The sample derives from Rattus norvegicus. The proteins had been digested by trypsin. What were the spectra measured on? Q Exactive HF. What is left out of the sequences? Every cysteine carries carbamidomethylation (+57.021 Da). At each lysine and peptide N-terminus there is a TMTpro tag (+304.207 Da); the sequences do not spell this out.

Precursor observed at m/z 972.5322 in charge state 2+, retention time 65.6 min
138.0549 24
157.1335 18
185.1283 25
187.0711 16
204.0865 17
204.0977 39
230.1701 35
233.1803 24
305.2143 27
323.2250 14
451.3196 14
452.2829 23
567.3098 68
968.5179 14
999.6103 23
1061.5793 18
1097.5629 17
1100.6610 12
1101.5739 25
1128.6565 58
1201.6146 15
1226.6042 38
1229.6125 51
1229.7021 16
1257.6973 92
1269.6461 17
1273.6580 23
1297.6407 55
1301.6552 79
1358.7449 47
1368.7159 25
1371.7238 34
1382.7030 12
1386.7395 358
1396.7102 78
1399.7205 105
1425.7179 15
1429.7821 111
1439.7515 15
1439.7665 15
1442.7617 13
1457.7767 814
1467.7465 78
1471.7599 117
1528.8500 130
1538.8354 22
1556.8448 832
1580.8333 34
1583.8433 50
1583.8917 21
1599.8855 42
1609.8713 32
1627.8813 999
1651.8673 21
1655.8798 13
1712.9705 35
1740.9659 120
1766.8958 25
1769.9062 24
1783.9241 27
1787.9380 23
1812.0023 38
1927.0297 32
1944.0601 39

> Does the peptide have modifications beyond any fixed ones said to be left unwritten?
None to report.

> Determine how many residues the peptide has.
Its length is 12 residues.

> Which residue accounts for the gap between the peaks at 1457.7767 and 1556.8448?
The spacing of 99.0681 matches valine (V), whose residue mass is 99.0684.

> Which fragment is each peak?
204.0977: y2 +AN
452.2829: b1 +F
567.3098: b2 +D
999.6103: b3 +K
1128.6565: b4 +E
1257.6973: b5 +E
1386.7395: b6 +E
1457.7767: b7 +A
1556.8448: b8 +V
1627.8813: b9 +A
1740.9659: b10 +I
1812.0023: b11 +A
187.0711: y2-NH3
1439.7665: b7-H2O
1538.8354: b8-H2O
1609.8713: b9-H2O
1100.6610: a4
1229.7021: a5
1358.7449: a6
1429.7821: a7
1528.8500: a8
1599.8855: a9
1712.9705: a10
1944.0601: prec
157.1335: internal-AI-CO
185.1283: internal-AI
305.2143: whole tag

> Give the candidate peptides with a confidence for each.
FDKEEEAVAIAN (99%)

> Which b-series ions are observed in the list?
b1, b2, b3, b4, b5, b6, b7, b8, b9, b10 and b11.

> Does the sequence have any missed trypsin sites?
Cleavage did not occur after K3; the total is 1.

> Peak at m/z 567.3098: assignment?
The m/z 567.3098 peak is b2, meaning the first 2 residues (FD), charge 1+.